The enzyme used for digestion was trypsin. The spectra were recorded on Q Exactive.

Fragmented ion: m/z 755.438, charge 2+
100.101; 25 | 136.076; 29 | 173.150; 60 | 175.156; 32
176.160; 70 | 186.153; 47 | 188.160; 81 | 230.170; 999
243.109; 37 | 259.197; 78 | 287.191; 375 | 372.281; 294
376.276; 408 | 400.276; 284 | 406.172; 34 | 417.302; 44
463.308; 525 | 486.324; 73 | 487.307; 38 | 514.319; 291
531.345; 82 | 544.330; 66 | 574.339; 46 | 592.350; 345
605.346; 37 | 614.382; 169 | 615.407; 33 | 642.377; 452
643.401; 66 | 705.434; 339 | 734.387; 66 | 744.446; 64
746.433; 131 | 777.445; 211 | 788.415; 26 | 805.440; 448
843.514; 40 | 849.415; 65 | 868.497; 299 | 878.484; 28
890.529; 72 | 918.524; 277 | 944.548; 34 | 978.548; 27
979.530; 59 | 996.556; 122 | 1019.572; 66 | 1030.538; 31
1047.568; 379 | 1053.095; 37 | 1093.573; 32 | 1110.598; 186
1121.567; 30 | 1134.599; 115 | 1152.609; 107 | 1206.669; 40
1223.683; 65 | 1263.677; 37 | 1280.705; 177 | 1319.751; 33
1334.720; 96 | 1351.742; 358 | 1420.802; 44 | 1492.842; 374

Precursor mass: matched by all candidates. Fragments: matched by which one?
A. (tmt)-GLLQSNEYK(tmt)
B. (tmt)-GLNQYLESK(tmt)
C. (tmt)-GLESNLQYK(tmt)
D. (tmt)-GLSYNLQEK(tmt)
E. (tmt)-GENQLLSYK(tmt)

Option: B; peptide: (tmt)-GLNQYLESK(tmt). Ion types: b and y; matched: 6 for A, 16 for B, 6 for C, 7 for D and 4 for E.

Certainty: very high
Ion assignments: immonium Y (136.076); intact tag (230.170); internal-NQ (243.109); a1 (259.197); b1 (287.191); a2 (372.281); y1 (376.276); b2 (400.276); internal-NQY (406.172); y2 (463.308); a3 (486.324); b3 (514.319); y3-H2O (574.339); y3 (592.350); a4 (614.382); b4 (642.377); y4 (705.434); p-H2O(2+) (746.433); a5 (777.445); b5-NH3 (788.415); b5 (805.440); y5 (868.497); a6 (890.529); b6 (918.524); y6-H2O (978.548); y6-NH3 (979.530); y6 (996.556); a7 (1019.572); b7-NH3 (1030.538); b7 (1047.568); y7-NH3 (1093.573); y7 (1110.598); b8 (1134.599); y8 (1223.683)